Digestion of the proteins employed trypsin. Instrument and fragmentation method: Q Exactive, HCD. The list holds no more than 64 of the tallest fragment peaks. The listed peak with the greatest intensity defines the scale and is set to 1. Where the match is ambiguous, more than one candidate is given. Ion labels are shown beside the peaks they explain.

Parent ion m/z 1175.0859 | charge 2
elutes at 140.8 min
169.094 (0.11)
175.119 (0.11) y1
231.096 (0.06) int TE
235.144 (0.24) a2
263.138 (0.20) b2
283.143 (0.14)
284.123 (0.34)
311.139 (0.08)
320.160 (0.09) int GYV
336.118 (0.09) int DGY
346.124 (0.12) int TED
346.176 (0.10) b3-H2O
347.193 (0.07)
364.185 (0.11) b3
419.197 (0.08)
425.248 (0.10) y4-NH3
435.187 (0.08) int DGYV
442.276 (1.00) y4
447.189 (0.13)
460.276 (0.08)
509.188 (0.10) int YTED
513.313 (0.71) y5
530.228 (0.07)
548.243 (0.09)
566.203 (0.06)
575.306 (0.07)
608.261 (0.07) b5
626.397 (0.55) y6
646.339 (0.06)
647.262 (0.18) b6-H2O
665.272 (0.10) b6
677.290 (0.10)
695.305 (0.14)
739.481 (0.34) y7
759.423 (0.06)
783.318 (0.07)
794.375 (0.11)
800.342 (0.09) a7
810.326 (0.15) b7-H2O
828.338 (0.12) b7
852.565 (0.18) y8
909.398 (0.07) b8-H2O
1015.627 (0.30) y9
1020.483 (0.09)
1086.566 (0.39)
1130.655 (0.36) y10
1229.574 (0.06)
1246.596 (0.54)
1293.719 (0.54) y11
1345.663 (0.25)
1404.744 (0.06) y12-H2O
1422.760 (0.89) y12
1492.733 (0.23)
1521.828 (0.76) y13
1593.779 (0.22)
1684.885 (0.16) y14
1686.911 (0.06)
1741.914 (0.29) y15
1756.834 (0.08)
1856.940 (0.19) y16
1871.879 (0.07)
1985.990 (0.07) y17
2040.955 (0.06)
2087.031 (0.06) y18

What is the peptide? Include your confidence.
VYTEDGYVEYDYLILAPGIR
ID confidence: 99%

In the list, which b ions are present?
b2, b3, b5, b6 and b7.

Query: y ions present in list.
y1, y4, y5, y6, y7, y8, y9, y10, y11, y12, y13, y14, y15, y16, y17 and y18.

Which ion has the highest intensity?
m/z 442.276 is labelled y4, which refers to the last 4 residues (PGIR), charge 1+.